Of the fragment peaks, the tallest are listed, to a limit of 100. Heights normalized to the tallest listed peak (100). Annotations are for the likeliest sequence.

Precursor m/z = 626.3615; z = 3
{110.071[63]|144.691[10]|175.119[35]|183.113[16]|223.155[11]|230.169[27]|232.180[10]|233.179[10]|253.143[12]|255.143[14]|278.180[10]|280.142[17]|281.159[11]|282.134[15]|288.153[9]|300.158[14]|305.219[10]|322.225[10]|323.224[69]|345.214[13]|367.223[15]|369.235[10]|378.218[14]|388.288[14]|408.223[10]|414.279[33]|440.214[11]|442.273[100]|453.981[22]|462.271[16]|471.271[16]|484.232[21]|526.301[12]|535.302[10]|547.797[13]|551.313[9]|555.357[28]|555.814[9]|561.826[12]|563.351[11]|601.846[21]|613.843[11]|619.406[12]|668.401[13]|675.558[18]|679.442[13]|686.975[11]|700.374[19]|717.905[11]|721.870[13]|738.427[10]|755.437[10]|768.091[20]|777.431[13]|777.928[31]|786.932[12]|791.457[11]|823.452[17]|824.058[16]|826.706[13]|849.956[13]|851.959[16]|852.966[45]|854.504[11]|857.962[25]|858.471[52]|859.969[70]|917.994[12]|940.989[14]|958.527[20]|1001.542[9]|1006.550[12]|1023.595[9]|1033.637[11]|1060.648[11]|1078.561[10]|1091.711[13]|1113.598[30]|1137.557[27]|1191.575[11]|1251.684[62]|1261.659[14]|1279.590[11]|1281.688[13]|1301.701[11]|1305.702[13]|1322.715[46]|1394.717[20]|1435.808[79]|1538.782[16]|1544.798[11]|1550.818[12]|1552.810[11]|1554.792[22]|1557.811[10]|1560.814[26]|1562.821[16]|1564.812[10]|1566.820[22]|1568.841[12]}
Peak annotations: 110.071 immonium H | 175.119 y1+ | 278.180 b2++ | 414.279 a1+ | 442.273 b1+ | 526.301 y6++ | 555.357 b2+ | 619.406 internal VSK[TMTpro] | 1251.684 y8+ | 1305.702 y9-NH3+ | 1322.715 y9+ | 1435.808 y10+
Top candidate: [TMTpro]-HIAAEEVSK[TMTpro]ER
Assignment confidence: favoured, 80%
Alternative assignments: [TMTpro]-HIAEAEVSK[TMTpro]ER (outside chance, 5%)
Precursor neutral mass: 1876.063 Da

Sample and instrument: The sample under study is from Homo sapiens. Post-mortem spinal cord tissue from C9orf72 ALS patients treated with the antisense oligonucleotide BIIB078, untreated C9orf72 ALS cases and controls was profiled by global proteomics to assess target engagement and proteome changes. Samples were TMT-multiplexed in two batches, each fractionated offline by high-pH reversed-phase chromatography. Conditions of this sample: run type: fraction series; material: spinal cord tissue; extract: high-pH reversed-phase peptide fraction; fraction: 86. Proteins were cut into peptides with trypsin. MS instrument: Orbitrap Astral | fragmentation: HCD.